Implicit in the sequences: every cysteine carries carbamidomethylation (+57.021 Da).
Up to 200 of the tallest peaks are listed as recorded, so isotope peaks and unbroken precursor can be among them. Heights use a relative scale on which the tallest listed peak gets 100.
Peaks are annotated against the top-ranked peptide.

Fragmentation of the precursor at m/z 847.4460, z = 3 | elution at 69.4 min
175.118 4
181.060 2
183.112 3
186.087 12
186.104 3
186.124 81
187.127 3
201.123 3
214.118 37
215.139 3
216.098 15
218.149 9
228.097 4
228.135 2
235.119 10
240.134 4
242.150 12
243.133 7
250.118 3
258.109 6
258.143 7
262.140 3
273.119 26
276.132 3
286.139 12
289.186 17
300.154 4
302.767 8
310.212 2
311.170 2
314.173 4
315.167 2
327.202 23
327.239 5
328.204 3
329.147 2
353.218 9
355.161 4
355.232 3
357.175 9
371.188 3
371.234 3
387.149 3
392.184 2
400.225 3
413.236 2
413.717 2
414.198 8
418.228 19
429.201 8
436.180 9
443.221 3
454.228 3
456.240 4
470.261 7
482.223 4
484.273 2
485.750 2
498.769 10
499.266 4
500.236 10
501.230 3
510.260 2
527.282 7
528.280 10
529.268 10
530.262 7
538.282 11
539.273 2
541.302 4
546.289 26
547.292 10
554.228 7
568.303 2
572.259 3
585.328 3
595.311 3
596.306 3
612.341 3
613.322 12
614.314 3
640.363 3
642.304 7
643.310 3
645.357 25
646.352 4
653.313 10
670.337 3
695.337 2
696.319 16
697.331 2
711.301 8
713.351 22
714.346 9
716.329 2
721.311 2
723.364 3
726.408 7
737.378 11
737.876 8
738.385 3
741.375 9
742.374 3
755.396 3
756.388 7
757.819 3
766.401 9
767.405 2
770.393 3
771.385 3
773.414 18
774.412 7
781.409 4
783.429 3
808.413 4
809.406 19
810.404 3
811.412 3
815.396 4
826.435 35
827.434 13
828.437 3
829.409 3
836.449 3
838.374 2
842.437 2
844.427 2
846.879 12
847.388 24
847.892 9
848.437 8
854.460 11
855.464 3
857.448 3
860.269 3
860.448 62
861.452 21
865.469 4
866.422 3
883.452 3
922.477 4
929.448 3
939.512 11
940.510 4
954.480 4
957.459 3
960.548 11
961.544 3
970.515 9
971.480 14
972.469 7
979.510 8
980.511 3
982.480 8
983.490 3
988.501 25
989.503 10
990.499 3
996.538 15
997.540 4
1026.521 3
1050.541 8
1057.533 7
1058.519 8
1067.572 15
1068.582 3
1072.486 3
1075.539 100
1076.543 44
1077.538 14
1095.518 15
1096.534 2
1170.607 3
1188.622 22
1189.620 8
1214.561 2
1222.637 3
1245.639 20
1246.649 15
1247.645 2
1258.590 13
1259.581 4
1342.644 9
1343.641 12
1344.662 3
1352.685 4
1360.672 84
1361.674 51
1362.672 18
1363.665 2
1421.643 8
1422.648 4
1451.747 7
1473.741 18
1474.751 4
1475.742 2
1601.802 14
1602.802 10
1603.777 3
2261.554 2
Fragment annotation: 218.149: y2; 289.186: y3; 418.228: y4; 546.289: y5; 645.357: y6; 773.414: y7; 860.448: y8; 988.501: y9; 1075.539: y10; 1188.622: y11; 1245.639: y12; 1360.672: y13; 1473.741: y14; 737.378: y14^2; 1601.802: y16; 214.118: b2; 327.202: b3; 456.240: b4; 527.282: b5; 642.304: b6; 713.351: b7; 826.435: b8; 939.512: b9; 996.538: b10; 1067.572: b11; 1352.685: b14; 201.123: y2-NH3; 400.225: y4-H2O; 528.280: y5-H2O; 529.268: y5-NH3; 314.173: y6-H2O^2; 755.396: y7-H2O; 756.388: y7-NH3; 842.437: y8-H2O; 971.480: y9-NH3; 485.750: y9-H2O^2; 1057.533: y10-H2O; 1058.519: y10-NH3; 1170.607: y11-H2O; 614.314: y12-H2O^2; 1342.644: y13-H2O; 1343.641: y13-NH3; 510.260: b5-NH3; 695.337: b7-H2O; 696.319: b7-NH3; 808.413: b8-H2O; 809.406: b8-NH3; 922.477: b9-NH3; 979.510: b10-NH3; 1050.541: b11-NH3; 186.124: a2; 215.139: internal LE-CO; 216.098: internal SQ; 228.135: internal QV; 240.134: internal GIS-H2O; 242.150: internal LGA; 243.133: internal LE; 258.109: internal QE; 258.143: internal GIS; 286.139: internal IDG; 300.154: internal DAL; 315.167: internal SQV; 329.147: internal QEA; 355.232: internal ALLG; 357.175: internal VQE; 387.149: internal EADA; 413.236: internal VLEA; 443.221: internal QSQV; 187.127: a2 13C; 328.204: b3 13C; 547.292: y5 13C; 643.310: b6 13C; 737.876: y14^2 13C; 774.412: y7 13C; 810.404: b8-NH3 13C; 811.412: b8-NH3 13C2; 827.434: b8 13C; 828.437: b8 13C2; 861.452: y8 13C; 940.510: b9 13C; 980.511: b10-NH3 13C; 989.503: y9 13C; 990.499: y9 13C2; 997.540: b10 13C; 1068.582: b11 13C; 1076.543: y10 13C; 1077.538: y10 13C2; 1189.620: y11 13C; 1246.649: y12 13C; 1247.645: y12 13C2; 1361.674: y13 13C; 1362.672: y13 13C2; 1363.665: y13 13C3; 1474.751: y14 13C; 1602.802: y16 13C
Leading candidate: NVLEADALLGAIDGISQSQVQEAAK
Match confidence: near certain, 99%
Next best: n/a
Modifications: none | Molecular formula: C108H182N30O40 | Organism: Drosophila melanogaster | Precursor neutral mass: 2539.316 Da | Residues the ladder does not order: N1-V2, A24-K25

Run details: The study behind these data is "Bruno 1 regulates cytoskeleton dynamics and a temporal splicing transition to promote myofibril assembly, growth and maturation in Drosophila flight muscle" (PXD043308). organism=Drosophila melanogaster. Experimental condition: material: flight muscle. Digestion of the proteins employed trypsin. The spectra come from Q Exactive HF, and fragmentation was by HCD.